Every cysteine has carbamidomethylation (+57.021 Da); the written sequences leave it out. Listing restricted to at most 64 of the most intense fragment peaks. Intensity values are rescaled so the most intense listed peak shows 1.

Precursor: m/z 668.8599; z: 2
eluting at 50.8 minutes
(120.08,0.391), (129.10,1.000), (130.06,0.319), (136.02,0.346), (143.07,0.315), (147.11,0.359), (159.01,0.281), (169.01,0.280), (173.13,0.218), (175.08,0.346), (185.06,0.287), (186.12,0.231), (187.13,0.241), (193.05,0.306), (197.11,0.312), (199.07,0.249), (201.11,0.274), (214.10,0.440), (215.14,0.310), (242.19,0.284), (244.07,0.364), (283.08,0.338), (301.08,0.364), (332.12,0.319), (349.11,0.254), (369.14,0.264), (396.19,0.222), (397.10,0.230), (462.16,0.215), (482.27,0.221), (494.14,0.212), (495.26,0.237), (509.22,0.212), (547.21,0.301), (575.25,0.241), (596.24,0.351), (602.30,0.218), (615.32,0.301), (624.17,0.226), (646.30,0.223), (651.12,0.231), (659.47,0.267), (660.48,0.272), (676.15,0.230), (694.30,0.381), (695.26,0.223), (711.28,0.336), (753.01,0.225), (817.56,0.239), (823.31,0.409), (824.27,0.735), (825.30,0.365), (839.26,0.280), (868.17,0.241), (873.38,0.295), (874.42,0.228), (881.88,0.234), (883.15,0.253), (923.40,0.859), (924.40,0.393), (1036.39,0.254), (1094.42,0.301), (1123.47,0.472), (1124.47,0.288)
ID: VNSLVLDTYGQK
Confidence in the match: 99%
Monoisotopic mass: 1335.7034 Da | Mass error: +1.4 ppm | Explained intensity: 42% | Cleavages seen: 8 of 11 | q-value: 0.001 | Protein match: Serine protease K12H4.7 (A0A913XFG2) | Taxon: Exaiptasia diaphana | Stretches of unproven order: V1-N2, T8-Y9, G10-Q11
Annotated peaks: y1-H2O (129.10), Y immonium (136.02), y1 (147.11), b2-NH3 (197.11), b2 (214.10), b3-H2O (283.08), b3 (301.08), y3 (332.12), b4-H2O (396.19), b4-NH3 (397.10), y8++ (462.16), b5-H2O or y4 (495.26), y5 (596.24), y6 (711.28), y7 (824.27), y7 isotope (825.30), y8 (923.40), y8 isotope (924.40), y9 (1036.39), y10 (1123.47), y10 isotope (1124.47)

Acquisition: This sample is of Exaiptasia diaphana origin. Experimental condition: material: host tissue fraction (symbionts removed). Digested with trypsin. Fragment spectra were generated by HCD and measured on Orbitrap Fusion Lumos. The fragment scans are low resolution (about ±0.5 m/z).